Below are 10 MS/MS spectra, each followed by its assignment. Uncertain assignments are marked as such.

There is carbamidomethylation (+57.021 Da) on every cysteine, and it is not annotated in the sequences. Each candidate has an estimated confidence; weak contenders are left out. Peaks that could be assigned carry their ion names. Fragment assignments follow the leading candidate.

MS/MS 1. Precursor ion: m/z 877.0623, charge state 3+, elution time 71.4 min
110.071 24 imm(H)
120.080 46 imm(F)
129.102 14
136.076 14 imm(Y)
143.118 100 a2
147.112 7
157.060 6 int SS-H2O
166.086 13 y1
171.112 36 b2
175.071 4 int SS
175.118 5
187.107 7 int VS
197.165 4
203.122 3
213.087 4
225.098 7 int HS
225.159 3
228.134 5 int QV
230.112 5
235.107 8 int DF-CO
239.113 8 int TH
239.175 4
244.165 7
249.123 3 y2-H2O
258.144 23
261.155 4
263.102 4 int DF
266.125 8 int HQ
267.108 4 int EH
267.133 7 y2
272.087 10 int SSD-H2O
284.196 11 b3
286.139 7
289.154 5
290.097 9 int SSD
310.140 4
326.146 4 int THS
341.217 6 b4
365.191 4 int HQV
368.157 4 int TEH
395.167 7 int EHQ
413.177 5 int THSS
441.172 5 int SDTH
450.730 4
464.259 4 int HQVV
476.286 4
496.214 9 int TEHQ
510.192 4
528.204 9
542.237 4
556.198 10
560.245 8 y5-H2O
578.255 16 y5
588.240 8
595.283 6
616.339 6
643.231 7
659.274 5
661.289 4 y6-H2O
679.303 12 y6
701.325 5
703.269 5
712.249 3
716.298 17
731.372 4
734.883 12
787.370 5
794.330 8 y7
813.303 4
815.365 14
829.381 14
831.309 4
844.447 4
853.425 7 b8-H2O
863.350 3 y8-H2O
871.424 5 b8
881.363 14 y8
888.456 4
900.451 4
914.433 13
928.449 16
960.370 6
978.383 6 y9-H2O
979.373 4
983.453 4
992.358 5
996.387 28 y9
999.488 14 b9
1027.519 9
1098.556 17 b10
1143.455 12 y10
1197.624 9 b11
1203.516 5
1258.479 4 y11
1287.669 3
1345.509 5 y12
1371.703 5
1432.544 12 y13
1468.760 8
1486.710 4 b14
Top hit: GILGYTEHQVVSSDFN(+0.98)SDTHSSTF (secure, 99%)

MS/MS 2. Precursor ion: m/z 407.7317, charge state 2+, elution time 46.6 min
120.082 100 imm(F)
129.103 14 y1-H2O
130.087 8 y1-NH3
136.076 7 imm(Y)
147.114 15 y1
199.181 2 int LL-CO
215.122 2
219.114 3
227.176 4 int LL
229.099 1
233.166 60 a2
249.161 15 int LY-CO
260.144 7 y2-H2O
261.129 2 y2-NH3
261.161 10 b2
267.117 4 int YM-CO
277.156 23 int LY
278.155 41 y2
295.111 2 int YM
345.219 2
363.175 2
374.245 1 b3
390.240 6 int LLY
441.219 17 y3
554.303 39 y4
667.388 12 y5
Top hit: FLLYMK (secure, 99%)

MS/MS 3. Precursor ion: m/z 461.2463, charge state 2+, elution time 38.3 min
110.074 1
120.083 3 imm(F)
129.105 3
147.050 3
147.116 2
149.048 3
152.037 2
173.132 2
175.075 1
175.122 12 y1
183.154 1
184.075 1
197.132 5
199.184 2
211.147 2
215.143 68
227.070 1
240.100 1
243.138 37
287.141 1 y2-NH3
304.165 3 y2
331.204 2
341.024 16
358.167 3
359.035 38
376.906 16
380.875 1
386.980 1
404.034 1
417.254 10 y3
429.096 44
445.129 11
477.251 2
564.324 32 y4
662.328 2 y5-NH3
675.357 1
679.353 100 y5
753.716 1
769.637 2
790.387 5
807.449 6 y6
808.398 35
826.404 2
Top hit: (+43.01)-AKDFIER (secure, 99%)

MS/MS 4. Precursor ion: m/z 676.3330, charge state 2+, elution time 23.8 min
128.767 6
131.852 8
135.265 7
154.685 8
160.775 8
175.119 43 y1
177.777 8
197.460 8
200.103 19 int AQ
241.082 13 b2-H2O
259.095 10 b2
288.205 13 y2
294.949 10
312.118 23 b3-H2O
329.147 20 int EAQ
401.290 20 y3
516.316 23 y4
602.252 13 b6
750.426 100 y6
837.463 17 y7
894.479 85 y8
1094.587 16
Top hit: EEAQGSPHDIIR (secure, 99%)

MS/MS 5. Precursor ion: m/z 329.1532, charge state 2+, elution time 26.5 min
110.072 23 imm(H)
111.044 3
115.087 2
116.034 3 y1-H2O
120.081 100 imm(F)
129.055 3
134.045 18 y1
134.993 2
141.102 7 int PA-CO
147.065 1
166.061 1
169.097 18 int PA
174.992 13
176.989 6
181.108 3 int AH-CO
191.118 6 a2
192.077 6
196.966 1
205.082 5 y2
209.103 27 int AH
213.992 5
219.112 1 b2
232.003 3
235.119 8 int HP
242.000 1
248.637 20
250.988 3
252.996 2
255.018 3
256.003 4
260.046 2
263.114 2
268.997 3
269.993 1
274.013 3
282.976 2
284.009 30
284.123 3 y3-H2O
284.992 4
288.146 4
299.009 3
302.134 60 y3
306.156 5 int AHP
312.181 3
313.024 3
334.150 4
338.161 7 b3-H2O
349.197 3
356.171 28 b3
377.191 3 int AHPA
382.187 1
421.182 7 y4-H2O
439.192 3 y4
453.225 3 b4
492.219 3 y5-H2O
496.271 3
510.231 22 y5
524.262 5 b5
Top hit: FAHPAD (probable, 95%)

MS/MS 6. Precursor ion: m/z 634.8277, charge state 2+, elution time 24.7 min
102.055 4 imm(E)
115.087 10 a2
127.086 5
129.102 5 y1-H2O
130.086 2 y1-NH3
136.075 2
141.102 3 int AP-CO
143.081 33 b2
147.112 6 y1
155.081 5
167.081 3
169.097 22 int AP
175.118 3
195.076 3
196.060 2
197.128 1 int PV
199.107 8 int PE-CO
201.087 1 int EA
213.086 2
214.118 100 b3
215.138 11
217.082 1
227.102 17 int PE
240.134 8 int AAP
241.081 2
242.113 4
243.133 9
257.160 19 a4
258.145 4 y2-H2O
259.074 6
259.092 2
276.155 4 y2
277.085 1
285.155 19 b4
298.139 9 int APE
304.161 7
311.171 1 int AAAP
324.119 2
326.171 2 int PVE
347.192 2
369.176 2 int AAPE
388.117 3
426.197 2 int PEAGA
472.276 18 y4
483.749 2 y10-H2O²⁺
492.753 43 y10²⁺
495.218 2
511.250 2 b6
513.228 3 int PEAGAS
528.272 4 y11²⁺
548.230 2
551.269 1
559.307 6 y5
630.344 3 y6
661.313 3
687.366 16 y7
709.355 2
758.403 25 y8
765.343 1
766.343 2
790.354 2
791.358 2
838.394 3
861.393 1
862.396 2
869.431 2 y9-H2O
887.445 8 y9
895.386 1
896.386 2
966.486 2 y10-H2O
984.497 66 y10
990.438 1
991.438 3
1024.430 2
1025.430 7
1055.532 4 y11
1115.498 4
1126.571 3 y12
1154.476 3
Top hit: AAAAPEAGASPVEK (secure, 99%)

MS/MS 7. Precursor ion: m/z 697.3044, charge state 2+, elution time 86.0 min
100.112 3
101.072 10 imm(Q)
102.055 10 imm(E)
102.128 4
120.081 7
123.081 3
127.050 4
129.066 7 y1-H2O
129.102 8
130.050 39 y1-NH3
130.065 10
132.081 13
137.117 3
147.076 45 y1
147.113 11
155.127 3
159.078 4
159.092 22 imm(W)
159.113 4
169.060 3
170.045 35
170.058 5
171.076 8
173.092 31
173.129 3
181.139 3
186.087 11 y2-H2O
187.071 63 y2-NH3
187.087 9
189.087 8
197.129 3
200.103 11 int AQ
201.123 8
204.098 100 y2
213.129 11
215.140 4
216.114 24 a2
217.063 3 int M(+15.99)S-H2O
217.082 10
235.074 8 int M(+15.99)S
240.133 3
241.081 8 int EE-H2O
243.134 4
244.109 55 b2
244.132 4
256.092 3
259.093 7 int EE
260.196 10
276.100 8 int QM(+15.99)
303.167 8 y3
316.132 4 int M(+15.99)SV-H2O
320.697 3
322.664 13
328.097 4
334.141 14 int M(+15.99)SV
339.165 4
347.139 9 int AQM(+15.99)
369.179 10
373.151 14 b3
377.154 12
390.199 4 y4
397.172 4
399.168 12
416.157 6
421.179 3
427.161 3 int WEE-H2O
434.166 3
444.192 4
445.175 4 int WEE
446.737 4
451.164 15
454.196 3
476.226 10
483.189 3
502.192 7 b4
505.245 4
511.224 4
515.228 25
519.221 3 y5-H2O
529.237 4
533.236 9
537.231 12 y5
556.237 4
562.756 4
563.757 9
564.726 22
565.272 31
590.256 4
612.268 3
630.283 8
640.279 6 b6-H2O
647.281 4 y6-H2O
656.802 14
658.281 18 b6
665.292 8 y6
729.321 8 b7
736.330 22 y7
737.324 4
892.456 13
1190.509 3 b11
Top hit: GWEEGVAQM(+15.99)SVGQ (secure, 99%)

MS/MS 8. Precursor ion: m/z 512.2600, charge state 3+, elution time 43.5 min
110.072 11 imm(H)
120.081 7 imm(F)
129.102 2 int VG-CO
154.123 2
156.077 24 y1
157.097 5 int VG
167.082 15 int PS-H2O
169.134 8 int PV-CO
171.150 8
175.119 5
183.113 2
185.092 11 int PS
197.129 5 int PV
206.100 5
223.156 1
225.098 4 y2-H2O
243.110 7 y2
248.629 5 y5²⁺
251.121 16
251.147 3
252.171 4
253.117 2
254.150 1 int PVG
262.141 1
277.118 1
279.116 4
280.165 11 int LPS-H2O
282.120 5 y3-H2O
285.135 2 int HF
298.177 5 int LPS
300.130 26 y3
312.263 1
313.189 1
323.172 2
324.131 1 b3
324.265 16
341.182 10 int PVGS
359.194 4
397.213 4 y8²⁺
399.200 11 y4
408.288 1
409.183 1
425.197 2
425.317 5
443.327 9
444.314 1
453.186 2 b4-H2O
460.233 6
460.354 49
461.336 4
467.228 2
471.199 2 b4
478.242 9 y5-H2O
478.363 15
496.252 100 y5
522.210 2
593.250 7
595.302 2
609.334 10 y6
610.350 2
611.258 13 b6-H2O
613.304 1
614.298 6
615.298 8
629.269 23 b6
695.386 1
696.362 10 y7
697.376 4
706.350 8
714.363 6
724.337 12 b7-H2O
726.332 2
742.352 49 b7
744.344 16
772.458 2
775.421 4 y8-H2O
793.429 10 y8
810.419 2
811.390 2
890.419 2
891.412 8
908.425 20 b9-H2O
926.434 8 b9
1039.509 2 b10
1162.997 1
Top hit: EGHFSALPSLPVGSH (secure, 99%)

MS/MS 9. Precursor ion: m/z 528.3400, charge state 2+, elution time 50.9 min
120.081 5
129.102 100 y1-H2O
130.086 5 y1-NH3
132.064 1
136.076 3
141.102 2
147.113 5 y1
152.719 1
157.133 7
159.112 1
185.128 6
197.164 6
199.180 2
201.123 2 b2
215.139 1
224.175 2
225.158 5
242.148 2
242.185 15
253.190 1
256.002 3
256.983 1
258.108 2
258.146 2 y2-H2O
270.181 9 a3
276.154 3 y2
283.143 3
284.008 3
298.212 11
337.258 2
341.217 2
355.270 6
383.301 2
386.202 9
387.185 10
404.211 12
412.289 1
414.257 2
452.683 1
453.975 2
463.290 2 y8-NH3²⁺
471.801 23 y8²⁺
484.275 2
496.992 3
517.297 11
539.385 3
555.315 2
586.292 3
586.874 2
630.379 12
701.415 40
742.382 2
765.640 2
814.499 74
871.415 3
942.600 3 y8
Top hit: LSPKKIIEK (uncertain, 50%)

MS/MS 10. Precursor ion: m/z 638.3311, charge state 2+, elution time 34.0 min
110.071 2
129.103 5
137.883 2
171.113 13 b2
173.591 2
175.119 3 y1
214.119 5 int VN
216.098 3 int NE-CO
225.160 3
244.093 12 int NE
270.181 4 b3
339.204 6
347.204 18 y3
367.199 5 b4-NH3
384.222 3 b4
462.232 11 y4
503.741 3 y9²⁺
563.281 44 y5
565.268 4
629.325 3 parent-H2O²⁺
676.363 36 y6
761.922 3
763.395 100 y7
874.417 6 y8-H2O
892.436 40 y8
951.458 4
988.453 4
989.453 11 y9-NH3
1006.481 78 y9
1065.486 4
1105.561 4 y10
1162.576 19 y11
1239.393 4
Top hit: LGVNESLTDTAR (secure, 99%)

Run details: The sample under study is from Homo sapiens. Precursor fragmentation: HCD.